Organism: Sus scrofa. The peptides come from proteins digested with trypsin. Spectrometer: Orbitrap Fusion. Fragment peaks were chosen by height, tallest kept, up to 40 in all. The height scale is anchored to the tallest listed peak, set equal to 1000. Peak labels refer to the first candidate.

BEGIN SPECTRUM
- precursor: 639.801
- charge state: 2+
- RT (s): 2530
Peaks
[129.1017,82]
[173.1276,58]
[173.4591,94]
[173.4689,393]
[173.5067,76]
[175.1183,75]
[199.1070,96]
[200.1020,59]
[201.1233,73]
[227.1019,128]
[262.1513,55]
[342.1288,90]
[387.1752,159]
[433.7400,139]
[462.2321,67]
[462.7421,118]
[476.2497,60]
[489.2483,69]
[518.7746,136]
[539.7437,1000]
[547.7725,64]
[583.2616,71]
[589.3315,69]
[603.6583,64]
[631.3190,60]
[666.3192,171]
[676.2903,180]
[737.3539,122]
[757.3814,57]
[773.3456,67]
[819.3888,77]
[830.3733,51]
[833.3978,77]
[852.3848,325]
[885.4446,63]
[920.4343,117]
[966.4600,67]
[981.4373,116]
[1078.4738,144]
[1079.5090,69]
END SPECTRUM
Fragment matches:
175.1183 → y1+ +R
262.1513 → y2+ +S
462.2321 → y4+ +AE
666.3192 → y6+ +GF
737.3539 → y7+ +A
852.3848 → y8+ +D
981.4373 → y9+ +E
1078.4738 → y10+ +P
539.7437 → y10++
583.2616 → y11++ +S
201.1233 → b2+ +IS
173.1276 → a2+
199.1070 → internal PE-CO
227.1019 → internal PE
342.1288 → internal PED
Proposed peptide: ISPEDAGFAESR, very high, 99%
Calculated monoisotopic mass: 1277.5888 Da
Matched intensity: 51%
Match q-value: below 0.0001
Observed mass: 1277.587 Da